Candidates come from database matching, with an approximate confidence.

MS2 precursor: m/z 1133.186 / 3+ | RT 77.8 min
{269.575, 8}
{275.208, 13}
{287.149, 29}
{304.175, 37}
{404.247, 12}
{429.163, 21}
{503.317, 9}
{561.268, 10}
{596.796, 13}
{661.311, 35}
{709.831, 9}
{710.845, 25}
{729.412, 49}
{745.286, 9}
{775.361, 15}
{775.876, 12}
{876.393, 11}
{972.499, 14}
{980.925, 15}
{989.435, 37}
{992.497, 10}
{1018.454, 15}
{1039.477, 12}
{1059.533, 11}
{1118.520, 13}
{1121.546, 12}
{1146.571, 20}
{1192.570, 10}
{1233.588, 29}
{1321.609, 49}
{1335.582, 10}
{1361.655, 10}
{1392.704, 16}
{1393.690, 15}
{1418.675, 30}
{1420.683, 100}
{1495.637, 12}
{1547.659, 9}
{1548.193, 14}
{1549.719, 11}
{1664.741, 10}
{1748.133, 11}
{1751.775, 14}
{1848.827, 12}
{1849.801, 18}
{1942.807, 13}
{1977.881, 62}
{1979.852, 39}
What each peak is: y2 = 275.21, y3 = 404.25, y4 = 503.32, y6 = 729.41, y8 = 972.50, y9 = 1059.53, y10 = 1146.57, y11 = 1233.59, y12 = 1361.66, y13 = 1418.68, y13^2+ = 709.83, y14 = 1549.72, y14^2+ = 775.36, y15 = 1664.74, y16 = 1751.78, y16^2+ = 876.39, y18 = 1977.88, y18^2+ = 989.44, b2 = 304.18, b9 = 992.50, b10 = 1121.55, b10^2+ = 561.27, b11 = 1192.57, b11^2+ = 596.80, b12 = 1321.61, b12^2+ = 661.31, b13 = 1420.68, b13^2+ = 710.85, b17 = 1848.83, b18 = 1979.85, y18-NH3^2+ = 980.93, b2-NH3 = 287.15, internal PESD = 429.16
Matches:
1) FRPPPPQGDEAEVPESDMGQSSSNEPEVEKK (confidence 99%)
PTMs: none; Formula: C143H221N39O55S; Matched intensity: 81%; Cleavages seen: 19 of 30; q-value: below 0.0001; Protein match: Hsp70-Hsp90 organizing protein 1 (HOP1, Q9LNB6); Protein positions: 190-220; Protein's organism: Arabidopsis thaliana

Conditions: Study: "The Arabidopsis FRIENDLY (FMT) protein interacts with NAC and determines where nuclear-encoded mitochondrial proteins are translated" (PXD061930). The sample under study is from Arabidopsis thaliana. Sample details: material: seedlings; time: 8 days growth, 6 h biotin labelling; medium: liquid medium; extract: streptavidin-purified biotinylated proteins, on-bead trypsin digest. The enzyme used for digestion was trypsin. Data acquired on Q Exactive Plus.